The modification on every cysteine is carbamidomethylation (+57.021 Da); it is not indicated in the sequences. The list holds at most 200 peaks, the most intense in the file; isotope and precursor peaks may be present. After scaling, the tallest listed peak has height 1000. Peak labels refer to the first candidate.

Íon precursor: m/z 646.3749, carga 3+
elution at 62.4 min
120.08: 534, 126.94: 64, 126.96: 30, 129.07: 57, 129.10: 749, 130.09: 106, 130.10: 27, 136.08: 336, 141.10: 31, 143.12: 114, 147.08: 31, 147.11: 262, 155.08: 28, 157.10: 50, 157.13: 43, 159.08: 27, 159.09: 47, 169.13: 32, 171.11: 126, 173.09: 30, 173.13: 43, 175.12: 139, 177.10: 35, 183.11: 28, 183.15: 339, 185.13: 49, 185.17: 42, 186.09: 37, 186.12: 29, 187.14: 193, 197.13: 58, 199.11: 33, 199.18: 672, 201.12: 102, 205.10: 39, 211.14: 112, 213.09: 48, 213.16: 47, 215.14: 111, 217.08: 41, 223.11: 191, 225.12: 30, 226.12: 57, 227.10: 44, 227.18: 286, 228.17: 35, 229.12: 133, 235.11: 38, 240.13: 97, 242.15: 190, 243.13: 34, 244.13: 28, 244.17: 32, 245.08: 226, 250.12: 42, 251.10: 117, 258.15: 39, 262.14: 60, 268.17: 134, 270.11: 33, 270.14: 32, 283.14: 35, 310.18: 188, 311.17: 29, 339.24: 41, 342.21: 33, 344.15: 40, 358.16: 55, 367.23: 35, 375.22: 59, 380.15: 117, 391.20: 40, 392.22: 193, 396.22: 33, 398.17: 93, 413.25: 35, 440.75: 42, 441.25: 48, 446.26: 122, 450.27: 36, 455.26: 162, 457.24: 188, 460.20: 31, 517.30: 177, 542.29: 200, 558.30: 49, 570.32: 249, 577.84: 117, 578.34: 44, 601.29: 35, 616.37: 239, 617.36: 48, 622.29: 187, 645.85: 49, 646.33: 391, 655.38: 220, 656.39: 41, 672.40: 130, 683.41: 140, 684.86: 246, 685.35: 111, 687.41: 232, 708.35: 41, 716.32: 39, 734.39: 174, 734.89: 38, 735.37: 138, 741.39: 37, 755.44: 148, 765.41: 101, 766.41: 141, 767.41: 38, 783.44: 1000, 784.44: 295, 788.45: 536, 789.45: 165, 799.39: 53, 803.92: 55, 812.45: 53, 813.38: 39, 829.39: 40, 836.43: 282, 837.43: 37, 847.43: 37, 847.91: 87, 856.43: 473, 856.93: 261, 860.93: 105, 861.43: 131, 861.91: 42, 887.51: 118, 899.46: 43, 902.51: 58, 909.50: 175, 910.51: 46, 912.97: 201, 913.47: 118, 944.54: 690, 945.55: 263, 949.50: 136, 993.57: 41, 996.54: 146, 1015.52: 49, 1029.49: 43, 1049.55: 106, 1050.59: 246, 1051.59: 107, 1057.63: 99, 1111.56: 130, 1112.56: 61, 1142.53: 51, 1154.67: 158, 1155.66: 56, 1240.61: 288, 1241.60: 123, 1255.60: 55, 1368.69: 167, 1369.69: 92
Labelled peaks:
- y1, 147.11
- y2, 262.14
- y3, 375.22
- y4, 446.26
- y5, 517.30
- y6, 616.37
- y7, 687.41
- y8, 788.45
- y9, 887.51
- y10, 944.54
- y11, 1057.63
- y12, 1154.67
- y12 2+, 577.84
- b2, 186.12
- b4, 413.25
- b5, 542.29
- b6, 655.38
- b7, 783.44
- b7 2+, 392.22
- b8 2+, 440.75
- b9, 993.57
- b10, 1050.59
- y1-H2O, 129.10
- y1-NH3, 130.09
- y2-H2O, 244.13
- b4-NH3, 396.22
- b7-NH3, 766.41
- a7, 755.44
- int. GVT-H2O, 240.13
- int. AVA, 242.15
- int. GVT, 258.15
- int. PLG, 268.17
- int. VEL, 342.21
- int. PLGV, 367.23
- y1-H2O M+1, 130.10
- y12 2+ M+1, 578.34
- b6 M+1, 656.39
- b7-NH3 M+1, 767.41
- b7 M+1, 784.44
- y10 M+1, 945.55
- b10 M+1, 1051.59
- y12 M+1, 1155.66
Assignment: KGQVELQPLGVTAVAALDK (prob. 0.99)
Chemical formula: C86H149N23O27; Calculated monoisotopic mass: 1936.0993 Da; Mass error: +1.8 ppm; Share of listed intensity explained: 38%; Bonds covered: 16 of 18; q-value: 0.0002; Precursor neutral mass: 1936.103 Da

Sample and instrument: The proteins had been digested by trypsin. Fragmentation method: HCD.